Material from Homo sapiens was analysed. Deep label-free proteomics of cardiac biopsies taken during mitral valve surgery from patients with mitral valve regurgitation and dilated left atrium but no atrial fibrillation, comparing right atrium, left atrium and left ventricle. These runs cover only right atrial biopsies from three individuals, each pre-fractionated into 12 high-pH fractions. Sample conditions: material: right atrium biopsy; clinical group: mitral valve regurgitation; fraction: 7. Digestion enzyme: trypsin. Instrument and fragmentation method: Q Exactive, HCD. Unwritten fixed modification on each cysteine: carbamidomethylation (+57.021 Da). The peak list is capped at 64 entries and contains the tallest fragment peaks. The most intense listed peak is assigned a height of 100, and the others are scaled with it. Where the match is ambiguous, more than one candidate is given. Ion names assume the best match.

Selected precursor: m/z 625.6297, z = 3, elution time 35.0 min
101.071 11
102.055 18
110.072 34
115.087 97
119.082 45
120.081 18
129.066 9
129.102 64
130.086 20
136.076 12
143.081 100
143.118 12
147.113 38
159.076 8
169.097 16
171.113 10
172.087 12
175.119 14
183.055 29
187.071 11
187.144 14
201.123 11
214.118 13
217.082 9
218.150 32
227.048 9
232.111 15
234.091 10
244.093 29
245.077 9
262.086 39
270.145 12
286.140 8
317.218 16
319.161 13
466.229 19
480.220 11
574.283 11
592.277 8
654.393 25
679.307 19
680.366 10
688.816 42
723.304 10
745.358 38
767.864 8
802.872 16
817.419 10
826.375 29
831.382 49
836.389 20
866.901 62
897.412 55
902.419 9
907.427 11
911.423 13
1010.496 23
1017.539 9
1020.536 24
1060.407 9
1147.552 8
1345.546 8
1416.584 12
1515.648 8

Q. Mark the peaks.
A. 147.113 y1 +K, 218.150 y2 +A, 317.218 y3 +V, 592.277 y5 +CD, 679.307 y6 +S, 826.375 y7 +F, 897.412 y8 +A, 1010.496 y9 +L, 1147.552 y10 +H, 574.283 y10 2+, 688.816 y13 2+ +GGD, 745.358 y14 2+ +L, 802.872 y15 2+ +D, 831.382 y16 2+ +G, 866.901 y17 2+ +A, 902.419 y18 2+ +A, 143.081 b2 +AA, 214.118 b3 +A, 129.102 y1-H2O, 130.086 y1-NH3, 201.123 y2-NH3, 115.087 a2, 101.071 internal-AG-CO, 129.066 internal-AG, 143.118 internal-LG-CO, 171.113 internal-LG, 244.093 internal-AGD, 286.140 internal-GDL, 110.072 immonium H, 120.081 immonium F

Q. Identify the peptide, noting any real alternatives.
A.
* AAAGDLGGDHLAFSCDVAK (very high, 99%)

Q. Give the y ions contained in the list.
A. y1, y2, y3, y5, y6, y7, y8, y9, y10, y13, y14, y15, y16, y17 and y18.

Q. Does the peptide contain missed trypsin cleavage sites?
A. Missed cleavages: none.